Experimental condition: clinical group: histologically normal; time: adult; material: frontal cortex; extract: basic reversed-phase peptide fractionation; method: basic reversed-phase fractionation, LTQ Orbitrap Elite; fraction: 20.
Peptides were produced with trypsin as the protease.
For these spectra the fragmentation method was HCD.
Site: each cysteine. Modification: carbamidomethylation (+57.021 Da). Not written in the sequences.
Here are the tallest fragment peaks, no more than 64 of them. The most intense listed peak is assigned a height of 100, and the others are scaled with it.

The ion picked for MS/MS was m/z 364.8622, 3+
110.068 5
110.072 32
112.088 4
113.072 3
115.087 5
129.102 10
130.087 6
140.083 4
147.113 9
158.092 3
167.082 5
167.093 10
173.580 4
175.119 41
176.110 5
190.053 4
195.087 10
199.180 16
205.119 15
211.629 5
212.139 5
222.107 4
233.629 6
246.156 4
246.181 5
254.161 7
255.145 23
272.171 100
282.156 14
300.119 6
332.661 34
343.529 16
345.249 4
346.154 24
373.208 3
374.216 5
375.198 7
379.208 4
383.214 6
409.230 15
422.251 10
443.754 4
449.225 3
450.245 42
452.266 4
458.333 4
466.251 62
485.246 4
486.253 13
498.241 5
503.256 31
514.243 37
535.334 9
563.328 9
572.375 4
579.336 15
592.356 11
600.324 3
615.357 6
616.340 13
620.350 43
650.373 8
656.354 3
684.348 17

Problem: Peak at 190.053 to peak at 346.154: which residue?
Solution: They sit 156.101 apart, and that matches arginine (R) (residue mass 156.101).

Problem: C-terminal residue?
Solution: R (arginine).

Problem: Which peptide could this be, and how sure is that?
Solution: [+42.0106]-M[+15.9949]RPALGHPR
Est. probability: 0.99
Other candidates: none found

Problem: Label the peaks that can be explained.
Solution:
imm H	110.072
imm R-NH3	112.088
y1-NH3	158.092
GH-CO internal	167.093
b2++	173.580
y1	175.119
b1	190.053
GH internal	195.087
y3++	205.119
b3++	222.107
y4++	233.629
y2-H2O	254.161
y2-NH3	255.145
y2	272.171
b2-CH4SO	282.156
precursor-CH4SO+++	343.529
b2	346.154
y7++	374.216
b3-CH4SO	379.208
y3	409.230
y8-NH3++	443.754
y4-NH3	449.225
b4-CH4SO	450.245
y8++	452.266
y4	466.251
b4	514.243
b5-CH4SO	563.328
y5	579.336
b6-CH4SO	620.350
y6	650.373
a6	656.354
b6	684.348

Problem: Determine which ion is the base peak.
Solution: The ion y2 accounts for m/z 272.171: the last 2 residues (PR), charge 1+.